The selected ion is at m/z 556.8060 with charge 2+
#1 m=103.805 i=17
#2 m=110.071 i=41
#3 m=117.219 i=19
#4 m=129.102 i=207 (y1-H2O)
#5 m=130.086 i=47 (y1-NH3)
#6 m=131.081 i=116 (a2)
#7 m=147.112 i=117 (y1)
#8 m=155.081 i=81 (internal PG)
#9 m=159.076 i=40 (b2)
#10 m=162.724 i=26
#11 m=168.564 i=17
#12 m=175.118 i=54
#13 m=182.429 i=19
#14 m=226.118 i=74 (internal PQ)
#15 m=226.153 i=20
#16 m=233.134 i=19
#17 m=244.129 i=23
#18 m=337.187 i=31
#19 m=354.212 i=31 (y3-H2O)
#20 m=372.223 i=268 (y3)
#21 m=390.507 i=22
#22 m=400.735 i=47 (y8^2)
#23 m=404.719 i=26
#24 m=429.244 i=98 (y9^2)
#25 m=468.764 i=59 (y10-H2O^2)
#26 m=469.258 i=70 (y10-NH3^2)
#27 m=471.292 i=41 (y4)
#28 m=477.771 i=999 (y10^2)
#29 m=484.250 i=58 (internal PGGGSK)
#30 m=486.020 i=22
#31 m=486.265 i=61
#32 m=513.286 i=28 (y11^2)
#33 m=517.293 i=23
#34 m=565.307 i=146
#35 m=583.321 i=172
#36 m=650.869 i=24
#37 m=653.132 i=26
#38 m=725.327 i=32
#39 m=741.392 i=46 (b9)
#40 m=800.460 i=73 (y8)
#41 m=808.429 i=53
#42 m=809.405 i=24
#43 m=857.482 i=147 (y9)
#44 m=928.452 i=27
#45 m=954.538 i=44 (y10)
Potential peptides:
* SAPGGGSKVPQK | 0.99
PTMs: none | Elemental formula: C47H81N15O16 | Theoretical neutral mass: 1111.5986 Da | Cleavages seen: 7 of 11 | Organism: Homo sapiens | Order taken from the database: G5-K8, P10-Q11

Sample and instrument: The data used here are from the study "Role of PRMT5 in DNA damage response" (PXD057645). The sample comes from Homo sapiens. Proteins were digested with trypsin. Which instrument and fragmentation? Orbitrap Exploris 240 and HCD.